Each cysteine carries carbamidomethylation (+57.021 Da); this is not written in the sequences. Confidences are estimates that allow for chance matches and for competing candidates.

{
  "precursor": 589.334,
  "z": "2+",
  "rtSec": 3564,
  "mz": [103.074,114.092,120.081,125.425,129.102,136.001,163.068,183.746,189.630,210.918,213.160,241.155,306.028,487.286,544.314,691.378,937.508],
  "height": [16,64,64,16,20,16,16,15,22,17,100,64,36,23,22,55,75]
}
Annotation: 544.314 -> y5 | 937.508 -> y8 +FVF | 241.155 -> b2 +(+42.01)-VV | 487.286 -> b4 +FV | 691.378 -> b6 +FG | 129.102 -> y1-H2O | 114.092 -> a1 | 213.160 -> a2 | 120.081 -> F immonium
Potential peptides:
  (+42.01)-VVFVFGPDKK	very low

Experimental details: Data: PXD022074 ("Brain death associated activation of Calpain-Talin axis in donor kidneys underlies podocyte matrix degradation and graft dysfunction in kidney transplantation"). Source species: Homo sapiens. Sample details: run type: fraction series; material: kidney cortex biopsy, pooled; fraction: gel slice 19. Cleavage enzyme: trypsin. Instrument: Q Exactive HF.